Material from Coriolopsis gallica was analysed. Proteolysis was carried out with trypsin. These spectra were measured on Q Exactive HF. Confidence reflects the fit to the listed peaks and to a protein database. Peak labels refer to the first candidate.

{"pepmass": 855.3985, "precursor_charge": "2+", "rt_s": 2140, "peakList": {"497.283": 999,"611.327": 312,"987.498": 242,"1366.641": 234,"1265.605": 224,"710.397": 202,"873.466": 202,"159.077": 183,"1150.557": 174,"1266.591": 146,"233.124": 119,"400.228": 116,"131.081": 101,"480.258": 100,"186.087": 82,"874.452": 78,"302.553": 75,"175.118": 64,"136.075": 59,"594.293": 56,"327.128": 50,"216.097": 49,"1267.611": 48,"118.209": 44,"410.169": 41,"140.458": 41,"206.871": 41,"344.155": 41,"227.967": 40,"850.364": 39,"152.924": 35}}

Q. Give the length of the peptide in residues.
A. Number of residues: 15.

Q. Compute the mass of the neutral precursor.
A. The calculation (m/z − 1.00728) × 2 returns 1708.782 Da.

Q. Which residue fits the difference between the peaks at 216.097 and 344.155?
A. With a residue mass of 128.059, glutamine (Q) matches the gap of 128.058.

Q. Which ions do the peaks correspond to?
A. 175.118 = y1 +R, 400.228 = y3 +PQ, 497.283 = y4 +P, 611.327 = y5 +N, 710.397 = y6 +V, 873.466 = y7 +Y, 987.498 = y8 +N, 1150.557 = y9 +Y, 1265.605 = y10 +D, 1366.641 = y11 +T, 159.077 = b2 +SA, 216.097 = b3 +G, 344.155 = b4 +Q, 480.258 = y4-NH3, 594.293 = y5-NH3, 327.128 = b4-NH3, 131.081 = a2, 186.087 = int(GQ), 136.075 = Imm-Y, 1266.591 = y10 13C, 1267.611 = y10 13C2

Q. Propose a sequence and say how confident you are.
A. SAGQTDYNYVNPPQR - 99%

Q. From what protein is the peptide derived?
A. laccase (Lac2, C5IXN8), residues 434 to 448.

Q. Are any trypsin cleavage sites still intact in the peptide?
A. Missed sites: 0.